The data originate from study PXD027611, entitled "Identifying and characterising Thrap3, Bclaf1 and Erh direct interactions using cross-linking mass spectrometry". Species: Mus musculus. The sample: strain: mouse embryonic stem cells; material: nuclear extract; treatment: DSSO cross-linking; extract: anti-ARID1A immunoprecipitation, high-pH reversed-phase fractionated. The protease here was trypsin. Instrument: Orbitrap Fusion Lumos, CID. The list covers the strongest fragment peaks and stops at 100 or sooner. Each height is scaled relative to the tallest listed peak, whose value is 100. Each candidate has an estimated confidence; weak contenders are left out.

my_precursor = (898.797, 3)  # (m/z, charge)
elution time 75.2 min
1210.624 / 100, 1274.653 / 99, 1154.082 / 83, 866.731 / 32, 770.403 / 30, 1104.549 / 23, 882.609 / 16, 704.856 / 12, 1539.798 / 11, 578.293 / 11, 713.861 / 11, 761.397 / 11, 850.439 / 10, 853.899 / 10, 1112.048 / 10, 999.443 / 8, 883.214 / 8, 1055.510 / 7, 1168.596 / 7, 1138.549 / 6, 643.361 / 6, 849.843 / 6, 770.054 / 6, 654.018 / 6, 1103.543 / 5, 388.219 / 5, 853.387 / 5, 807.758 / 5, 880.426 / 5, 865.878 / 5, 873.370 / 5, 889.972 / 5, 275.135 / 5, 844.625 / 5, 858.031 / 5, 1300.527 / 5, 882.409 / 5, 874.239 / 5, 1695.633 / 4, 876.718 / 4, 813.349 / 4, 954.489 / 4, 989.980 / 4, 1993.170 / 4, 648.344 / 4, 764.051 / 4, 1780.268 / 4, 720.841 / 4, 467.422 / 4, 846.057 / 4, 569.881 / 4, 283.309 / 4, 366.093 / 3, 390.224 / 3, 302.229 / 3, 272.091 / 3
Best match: STGLILDSGATHTTAIPVHDGYVLQQ, 0.90
Modified residues: none
Chemical formula: C118H188N32O40
Theoretical neutral mass: 2693.3661 Da
Intensity explained: 66%
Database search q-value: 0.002
Source protein: Actin-like protein 6A (Actl6a, Q9Z2N8)
Identified fragments: {"275.135": "y2", "388.219": "y3", "578.293": "y10^2", "954.489": "y18^2", "1055.510": "y20^2", "1112.048": "y21^2", "1168.596": "y22^2", "713.861": "b15^2", "1539.798": "b16", "770.403": "b16^2", "1104.549": "b22^2", "1154.082": "b23^2", "1210.624": "b24^2", "1274.653": "b25^2", "1138.549": "y10-NH3", "1103.543": "y21-NH3^2", "704.856": "b15-H2O^2", "761.397": "b16-H2O^2"}